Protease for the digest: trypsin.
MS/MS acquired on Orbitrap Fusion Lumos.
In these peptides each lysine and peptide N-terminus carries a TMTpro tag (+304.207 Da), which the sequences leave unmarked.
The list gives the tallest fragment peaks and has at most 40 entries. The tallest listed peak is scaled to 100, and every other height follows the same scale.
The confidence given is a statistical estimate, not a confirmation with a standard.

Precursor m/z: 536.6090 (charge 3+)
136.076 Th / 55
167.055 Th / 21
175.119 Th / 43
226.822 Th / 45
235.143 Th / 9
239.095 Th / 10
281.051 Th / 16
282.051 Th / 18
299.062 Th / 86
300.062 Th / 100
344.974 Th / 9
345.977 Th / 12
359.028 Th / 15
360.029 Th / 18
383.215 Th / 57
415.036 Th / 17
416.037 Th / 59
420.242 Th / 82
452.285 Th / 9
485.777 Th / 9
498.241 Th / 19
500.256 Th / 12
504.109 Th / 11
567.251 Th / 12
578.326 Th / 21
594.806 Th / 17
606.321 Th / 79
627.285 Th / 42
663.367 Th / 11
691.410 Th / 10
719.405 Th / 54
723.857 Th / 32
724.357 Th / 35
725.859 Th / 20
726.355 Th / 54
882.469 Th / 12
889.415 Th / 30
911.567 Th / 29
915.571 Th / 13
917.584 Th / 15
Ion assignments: 420.242 -> b(1) | 606.321 -> b(2) | 383.215 -> y(3) | 136.076 -> Y immonium | 719.405 -> b(3) | 726.355 -> y(6) | 175.119 -> y(1) | 627.285 -> y(5) | 889.415 -> y(7) | 578.326 -> a(2) | 498.241 -> y(4) | 882.469 -> b(4) | 691.410 -> a(3)
Leading candidate: DWLYVEDHAR (prob. 0.99)
PTMs: only the fixed ones
Chemical formula: C67[13C]7H107N17[15N]2O21
Theoretical neutral mass: 1606.8064 Da
Explained intensity: 46%
Backbone bonds with an ion: 8 of 9
Neutral mass: 1606.805 Da
Residues the ladder does not order: H8-A9